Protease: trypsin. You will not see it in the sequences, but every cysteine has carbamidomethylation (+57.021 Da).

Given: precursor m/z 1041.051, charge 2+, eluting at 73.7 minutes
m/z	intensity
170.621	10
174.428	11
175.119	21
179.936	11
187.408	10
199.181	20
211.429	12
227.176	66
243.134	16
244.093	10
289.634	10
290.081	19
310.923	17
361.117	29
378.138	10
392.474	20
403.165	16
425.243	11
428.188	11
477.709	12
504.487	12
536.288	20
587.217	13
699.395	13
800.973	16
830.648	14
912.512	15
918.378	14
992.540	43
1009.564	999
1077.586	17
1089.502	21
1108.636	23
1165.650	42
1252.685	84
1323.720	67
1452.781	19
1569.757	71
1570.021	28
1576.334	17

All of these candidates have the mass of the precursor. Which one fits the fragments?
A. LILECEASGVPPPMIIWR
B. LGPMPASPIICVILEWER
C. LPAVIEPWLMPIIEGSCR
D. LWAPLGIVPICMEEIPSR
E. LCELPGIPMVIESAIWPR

The answer is A, LILECEASGVPPPMIIWR. How many b and y ions does each candidate match? 9 for A, 1 for B, 1 for C, 1 for D and 2 for E.

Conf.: almost certain
Ion assignments:
| m/z | ion |
|---|---|
| 175.119 | y1 |
| 912.512 | y7 |
| 1009.564 | y8 |
| 1108.636 | y9 |
| 1165.650 | y10 |
| 1252.685 | y11 |
| 1323.720 | y12 |
| 1452.781 | y13 |
| 227.176 | b2 |
| 992.540 | y8-NH3 |
| 199.181 | a2 |
| 243.134 | internal LE |
| 290.081 | internal EC |
| 361.117 | internal CEA |
| 403.165 | internal LEC |
| 536.288 | internal PPPMI |